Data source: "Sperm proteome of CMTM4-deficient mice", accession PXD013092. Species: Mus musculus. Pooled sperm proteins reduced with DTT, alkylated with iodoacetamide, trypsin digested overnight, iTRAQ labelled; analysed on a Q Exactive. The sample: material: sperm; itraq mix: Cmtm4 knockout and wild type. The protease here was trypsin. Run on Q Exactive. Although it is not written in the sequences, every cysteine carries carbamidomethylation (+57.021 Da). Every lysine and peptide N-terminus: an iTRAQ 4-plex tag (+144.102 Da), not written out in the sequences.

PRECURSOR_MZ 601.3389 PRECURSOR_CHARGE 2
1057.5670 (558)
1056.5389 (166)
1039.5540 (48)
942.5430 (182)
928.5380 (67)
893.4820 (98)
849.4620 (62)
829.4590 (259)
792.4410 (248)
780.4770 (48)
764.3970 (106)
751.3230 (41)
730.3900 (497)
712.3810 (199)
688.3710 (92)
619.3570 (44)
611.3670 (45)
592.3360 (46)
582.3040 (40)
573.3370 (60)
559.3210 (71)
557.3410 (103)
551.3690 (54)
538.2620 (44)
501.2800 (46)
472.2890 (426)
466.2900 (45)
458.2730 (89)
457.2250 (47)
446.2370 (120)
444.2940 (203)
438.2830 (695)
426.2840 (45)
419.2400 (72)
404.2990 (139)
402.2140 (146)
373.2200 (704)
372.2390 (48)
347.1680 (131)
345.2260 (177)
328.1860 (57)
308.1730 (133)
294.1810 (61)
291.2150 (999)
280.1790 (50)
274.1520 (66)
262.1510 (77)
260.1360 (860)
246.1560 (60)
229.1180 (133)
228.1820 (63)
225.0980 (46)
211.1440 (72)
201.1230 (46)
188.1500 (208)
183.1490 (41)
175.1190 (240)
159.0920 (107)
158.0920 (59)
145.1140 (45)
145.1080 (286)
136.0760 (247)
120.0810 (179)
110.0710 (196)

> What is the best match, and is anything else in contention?
DLVEYFK, 0.90

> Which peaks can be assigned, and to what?
m/z 291.2150: y1
m/z 260.1360: b1
m/z 373.2200: b2
m/z 438.2830: y2
m/z 730.3900: y4
m/z 472.2890: b3
m/z 145.1080: whole tag
m/z 829.4590: y5
m/z 136.0760: immonium Y
m/z 444.2940: a3
m/z 712.3810: y4-H2O
m/z 942.5430: y6
m/z 120.0810: immonium F
m/z 345.2260: a2
m/z 229.1180: int. VE
m/z 764.3970: b5
m/z 201.1230: int. VE-CO
m/z 592.3360: precursor-H2O 2+

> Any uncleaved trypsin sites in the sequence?
There are none.

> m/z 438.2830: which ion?
Identity of m/z 438.2830: y2 - the last 2 residues (FK), charge 1+.